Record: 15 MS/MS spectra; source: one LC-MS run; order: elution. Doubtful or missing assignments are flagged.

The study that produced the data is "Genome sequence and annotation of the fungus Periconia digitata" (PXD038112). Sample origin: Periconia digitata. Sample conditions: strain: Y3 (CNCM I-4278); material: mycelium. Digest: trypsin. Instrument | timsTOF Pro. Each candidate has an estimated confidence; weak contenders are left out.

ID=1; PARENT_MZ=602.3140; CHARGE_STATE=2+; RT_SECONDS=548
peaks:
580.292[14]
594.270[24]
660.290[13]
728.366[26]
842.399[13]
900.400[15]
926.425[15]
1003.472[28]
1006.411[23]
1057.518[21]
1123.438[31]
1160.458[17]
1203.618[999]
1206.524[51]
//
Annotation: 728.366 b6+, 1057.518 b9+, 926.425 b8-H2O+
First choice: RQNLSEESLK
Certainty: 0.60
Other candidates: none found

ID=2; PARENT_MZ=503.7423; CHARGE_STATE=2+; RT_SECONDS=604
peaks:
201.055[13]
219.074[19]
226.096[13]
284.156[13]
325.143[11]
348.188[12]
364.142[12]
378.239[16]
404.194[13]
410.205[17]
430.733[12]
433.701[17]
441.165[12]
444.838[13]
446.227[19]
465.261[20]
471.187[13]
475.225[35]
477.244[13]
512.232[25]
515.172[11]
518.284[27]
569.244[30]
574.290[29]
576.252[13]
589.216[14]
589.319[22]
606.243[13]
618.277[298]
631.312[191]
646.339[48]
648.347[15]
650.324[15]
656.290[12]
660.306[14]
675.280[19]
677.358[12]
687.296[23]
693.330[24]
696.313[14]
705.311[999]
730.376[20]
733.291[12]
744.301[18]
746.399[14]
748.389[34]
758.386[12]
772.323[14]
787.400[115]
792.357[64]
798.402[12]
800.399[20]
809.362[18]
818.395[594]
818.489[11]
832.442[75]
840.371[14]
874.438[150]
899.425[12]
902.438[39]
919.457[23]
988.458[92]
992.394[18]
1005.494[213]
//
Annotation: 705.311 y6+, 818.395 y7+, 618.277 y5+, 902.438 y8-NH3+, 687.296 y6-H2O+, 919.457 y8+, 800.399 y7-H2O+, 284.156 b3-H2O+, 404.194 y3+
First choice: STLSDVNDR
Certainty: 0.75
Other candidates: none found

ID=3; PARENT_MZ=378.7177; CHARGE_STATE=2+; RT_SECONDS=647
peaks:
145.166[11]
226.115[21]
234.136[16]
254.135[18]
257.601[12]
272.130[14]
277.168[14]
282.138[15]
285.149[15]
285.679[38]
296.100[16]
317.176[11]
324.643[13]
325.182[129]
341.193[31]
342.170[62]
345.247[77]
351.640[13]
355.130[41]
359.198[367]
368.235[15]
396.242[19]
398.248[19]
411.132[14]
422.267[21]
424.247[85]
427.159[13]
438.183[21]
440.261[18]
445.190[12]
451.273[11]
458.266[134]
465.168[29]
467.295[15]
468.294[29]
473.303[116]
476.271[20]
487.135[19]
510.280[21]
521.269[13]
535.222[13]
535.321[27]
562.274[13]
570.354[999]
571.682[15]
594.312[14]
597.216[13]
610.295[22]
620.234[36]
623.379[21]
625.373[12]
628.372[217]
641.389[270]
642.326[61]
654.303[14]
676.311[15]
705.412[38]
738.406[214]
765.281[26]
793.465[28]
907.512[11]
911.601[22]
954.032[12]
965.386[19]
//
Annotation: -
First choice: unknown

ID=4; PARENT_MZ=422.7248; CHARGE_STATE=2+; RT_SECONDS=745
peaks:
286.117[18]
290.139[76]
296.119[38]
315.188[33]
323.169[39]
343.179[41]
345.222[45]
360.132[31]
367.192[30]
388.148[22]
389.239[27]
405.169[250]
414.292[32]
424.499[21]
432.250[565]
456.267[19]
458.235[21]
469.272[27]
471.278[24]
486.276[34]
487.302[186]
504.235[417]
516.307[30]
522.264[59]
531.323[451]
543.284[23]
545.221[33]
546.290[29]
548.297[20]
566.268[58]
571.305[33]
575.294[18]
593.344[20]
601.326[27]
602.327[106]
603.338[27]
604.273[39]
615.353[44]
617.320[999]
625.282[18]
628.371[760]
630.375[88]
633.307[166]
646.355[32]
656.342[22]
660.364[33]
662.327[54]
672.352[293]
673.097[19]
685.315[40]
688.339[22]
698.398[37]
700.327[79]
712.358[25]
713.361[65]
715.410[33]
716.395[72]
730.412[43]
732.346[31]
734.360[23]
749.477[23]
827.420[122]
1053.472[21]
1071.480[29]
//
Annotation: 628.371 y6+, 432.250 y4+, 531.323 y5+, 345.222 y3+, 296.119 b3-H2O+, 715.410 y7+
First choice: ESPVSGLR
Certainty: 0.85
Other candidates: none found
Precursor mass error: -11.8 ppm; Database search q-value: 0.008; Taxon: Periconia digitata; Order not shown by the fragments: G6-R8

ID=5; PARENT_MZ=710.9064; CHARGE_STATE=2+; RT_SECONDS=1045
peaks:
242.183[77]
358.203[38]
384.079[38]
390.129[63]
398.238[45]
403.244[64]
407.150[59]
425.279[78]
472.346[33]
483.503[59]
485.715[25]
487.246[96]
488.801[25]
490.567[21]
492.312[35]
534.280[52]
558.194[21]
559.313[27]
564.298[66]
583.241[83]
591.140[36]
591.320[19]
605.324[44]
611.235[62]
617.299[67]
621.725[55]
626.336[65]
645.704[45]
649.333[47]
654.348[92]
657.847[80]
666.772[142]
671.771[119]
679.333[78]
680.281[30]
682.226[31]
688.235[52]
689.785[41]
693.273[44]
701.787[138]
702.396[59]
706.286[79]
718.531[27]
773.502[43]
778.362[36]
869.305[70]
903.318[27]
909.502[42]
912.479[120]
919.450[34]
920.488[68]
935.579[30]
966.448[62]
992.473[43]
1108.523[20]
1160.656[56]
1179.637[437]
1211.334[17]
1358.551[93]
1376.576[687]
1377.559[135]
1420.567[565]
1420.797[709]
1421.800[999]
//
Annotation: 1421.800 precursor+ M+1, 1420.797 precursor+, 1179.637 y11+, 912.479 y8+, 487.246 y4+, 242.183 b2+, 702.396 precursor-NH3++, 1160.656 b11+, 492.312 b5-NH3+
First choice: IKPGIPNTIPENK
Certainty: 0.25
Other candidates: none found

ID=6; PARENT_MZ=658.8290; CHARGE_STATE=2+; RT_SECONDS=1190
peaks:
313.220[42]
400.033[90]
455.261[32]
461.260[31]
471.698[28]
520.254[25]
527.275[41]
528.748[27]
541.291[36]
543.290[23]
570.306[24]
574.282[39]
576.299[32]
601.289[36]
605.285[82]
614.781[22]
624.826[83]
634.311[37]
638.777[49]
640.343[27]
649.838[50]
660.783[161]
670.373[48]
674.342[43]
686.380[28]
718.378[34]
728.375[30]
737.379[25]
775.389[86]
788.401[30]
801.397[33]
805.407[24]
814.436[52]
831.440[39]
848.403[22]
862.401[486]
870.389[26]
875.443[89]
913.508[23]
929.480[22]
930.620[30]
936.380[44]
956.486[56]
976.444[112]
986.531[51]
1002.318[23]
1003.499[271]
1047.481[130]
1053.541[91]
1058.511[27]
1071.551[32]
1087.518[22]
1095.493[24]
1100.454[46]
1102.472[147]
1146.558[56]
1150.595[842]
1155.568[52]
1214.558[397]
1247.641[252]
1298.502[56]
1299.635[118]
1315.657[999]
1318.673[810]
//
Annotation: 862.401 y8+, 1047.481 y10+, 976.444 y9+, 1146.558 y11+, 634.311 y6+, 455.261 b5+
First choice: AVVANPMGDTVSR
Certainty: 0.70
Other candidates: none found

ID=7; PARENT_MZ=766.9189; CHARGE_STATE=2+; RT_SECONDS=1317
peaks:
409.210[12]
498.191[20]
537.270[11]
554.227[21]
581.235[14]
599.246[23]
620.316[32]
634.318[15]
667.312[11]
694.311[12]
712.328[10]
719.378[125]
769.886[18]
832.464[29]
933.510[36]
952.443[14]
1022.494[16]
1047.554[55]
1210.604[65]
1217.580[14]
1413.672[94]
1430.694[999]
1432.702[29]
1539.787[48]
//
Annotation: -
First choice: unknown

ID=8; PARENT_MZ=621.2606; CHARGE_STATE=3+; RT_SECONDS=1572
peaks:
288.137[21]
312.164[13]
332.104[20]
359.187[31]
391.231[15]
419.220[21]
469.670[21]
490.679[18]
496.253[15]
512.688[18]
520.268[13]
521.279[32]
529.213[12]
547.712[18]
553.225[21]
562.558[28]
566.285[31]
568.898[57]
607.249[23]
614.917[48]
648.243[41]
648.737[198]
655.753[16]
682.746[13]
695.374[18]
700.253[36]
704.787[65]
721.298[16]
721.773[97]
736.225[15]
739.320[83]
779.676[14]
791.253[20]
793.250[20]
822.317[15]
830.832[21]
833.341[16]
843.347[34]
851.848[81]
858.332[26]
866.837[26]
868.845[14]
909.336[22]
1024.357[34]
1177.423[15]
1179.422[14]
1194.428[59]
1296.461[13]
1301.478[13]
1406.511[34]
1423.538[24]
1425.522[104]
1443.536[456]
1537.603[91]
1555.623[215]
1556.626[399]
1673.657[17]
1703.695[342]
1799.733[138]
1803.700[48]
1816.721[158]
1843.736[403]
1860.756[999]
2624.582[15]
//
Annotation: -
First choice: unidentified

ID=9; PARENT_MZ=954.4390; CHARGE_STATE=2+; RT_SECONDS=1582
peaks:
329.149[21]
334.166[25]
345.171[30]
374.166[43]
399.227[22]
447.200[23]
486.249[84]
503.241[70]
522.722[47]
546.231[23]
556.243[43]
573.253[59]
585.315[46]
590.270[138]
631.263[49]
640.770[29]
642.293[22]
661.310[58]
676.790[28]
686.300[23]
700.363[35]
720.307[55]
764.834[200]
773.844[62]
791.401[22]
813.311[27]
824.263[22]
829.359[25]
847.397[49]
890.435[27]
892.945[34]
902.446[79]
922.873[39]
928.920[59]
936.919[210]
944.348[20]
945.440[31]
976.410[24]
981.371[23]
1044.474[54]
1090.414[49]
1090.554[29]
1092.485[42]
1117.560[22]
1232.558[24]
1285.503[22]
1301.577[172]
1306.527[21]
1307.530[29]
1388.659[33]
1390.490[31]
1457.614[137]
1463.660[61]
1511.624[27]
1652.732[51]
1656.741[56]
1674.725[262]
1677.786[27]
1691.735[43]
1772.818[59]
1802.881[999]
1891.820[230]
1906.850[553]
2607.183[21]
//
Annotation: -
First choice: no peptide assigned

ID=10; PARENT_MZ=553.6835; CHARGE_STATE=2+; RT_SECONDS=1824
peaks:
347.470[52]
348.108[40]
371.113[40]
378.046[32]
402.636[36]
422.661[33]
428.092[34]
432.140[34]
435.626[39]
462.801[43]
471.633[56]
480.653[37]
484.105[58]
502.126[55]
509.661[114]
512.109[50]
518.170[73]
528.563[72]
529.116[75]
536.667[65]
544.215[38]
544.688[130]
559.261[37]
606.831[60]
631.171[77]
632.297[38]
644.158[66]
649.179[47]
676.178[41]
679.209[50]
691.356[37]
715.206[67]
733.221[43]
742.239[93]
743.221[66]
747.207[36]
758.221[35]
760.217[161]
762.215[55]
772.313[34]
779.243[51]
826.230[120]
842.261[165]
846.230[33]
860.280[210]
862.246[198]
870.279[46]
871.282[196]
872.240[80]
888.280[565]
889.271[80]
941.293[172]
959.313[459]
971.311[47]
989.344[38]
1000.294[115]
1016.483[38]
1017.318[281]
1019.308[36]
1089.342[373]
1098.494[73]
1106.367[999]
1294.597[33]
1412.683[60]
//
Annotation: -
First choice: no reliable match

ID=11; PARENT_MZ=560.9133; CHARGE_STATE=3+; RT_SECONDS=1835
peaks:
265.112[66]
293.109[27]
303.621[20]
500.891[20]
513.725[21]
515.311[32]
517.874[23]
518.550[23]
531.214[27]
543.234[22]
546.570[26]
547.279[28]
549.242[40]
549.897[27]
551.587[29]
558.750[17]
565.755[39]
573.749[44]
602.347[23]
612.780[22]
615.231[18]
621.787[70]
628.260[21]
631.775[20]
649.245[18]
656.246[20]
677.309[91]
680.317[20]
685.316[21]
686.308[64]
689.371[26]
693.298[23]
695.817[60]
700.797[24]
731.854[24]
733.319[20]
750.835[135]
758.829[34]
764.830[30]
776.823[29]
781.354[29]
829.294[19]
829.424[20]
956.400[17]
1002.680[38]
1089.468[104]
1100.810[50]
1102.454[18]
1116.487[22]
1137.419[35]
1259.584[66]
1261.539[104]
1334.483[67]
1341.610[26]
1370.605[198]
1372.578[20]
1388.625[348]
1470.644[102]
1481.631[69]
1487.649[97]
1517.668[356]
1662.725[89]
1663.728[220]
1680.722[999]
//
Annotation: -
First choice: unidentified

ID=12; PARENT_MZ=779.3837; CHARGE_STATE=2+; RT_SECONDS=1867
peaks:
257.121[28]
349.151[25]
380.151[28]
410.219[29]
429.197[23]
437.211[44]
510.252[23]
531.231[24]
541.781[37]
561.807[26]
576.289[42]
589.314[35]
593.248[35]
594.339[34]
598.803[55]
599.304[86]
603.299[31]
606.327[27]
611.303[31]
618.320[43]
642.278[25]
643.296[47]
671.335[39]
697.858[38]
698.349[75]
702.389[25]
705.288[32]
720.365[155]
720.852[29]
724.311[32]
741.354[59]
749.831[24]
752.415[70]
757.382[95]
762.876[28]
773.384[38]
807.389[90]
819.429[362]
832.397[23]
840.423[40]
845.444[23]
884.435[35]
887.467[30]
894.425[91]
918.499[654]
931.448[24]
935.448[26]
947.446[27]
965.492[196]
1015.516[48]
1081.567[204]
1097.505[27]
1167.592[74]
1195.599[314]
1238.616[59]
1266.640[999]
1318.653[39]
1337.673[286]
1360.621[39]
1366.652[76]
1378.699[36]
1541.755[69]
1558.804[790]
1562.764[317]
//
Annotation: -
First choice: no peptide assigned

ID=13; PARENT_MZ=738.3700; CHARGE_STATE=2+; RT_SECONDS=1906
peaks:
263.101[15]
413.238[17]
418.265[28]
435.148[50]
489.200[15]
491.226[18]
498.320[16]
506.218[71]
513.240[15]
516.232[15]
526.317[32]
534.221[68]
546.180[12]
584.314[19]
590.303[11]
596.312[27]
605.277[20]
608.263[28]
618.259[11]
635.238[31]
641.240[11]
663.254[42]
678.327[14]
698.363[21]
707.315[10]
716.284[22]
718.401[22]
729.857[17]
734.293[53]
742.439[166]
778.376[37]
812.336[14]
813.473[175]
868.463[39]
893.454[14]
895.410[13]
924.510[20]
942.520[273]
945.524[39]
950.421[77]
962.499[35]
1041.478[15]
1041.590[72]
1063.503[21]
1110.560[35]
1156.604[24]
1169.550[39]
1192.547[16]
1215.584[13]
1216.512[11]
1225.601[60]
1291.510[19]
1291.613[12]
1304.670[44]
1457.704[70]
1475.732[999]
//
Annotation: 1475.732 precursor+, 942.520 y9+, 813.473 y8+, 742.439 y7+, 1041.590 y10+, 506.218 a5+, 534.221 b5+, 734.293 b7+, 435.148 b4+, 663.254 b6+, 418.265 y4+, 1156.604 y11+, 716.284 b7-H2O+, 924.510 y9-H2O+, 729.857 precursor-NH3++
First choice: GDFDVEAPNLALSK
Certainty: 0.90
Other candidates: none found
Precursor mass error: -3.3 ppm; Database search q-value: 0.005; Taxon: Periconia digitata; Order not shown by the fragments: G1-F3, P8-L10, A11-K14
Likely co-fragmented peptide: LGIEIGDGISNMEK, 2+, precursor 738.37. Ions: 413.238 b4+, 526.317 b5+, 608.263 y5+, 698.363 b7+, 778.376 y7+, 950.421 y9+, 1063.503 y10+, 1192.547 y11+

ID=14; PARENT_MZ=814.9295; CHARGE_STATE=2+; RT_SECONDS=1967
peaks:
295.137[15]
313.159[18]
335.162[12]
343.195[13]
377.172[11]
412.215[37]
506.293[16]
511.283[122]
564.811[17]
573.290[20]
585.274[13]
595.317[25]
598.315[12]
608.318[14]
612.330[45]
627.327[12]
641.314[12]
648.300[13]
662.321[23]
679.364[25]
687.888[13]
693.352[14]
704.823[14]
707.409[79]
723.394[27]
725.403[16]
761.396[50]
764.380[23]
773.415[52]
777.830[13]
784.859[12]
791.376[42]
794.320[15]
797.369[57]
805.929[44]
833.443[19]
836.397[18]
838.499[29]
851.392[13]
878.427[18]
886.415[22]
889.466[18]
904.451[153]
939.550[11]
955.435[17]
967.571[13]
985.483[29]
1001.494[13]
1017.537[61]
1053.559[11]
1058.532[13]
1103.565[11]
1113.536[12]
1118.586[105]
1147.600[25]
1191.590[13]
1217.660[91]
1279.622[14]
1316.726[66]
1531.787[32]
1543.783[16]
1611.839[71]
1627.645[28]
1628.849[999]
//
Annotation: -
First choice: no peptide assigned

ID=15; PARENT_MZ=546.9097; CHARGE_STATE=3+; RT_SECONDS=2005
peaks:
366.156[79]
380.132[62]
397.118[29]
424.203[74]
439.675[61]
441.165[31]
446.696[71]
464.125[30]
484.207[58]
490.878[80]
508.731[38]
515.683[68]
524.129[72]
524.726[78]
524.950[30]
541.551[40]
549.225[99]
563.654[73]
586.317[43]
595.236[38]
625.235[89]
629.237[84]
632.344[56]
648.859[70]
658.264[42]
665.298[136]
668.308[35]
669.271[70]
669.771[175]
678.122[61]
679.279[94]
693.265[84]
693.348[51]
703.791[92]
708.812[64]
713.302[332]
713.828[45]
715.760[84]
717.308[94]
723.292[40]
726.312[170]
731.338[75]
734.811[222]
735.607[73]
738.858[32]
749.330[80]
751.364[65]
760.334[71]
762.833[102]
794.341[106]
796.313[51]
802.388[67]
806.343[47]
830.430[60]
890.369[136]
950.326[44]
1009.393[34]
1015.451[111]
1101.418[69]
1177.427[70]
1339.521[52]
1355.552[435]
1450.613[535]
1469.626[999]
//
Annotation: -
First choice: no peptide assigned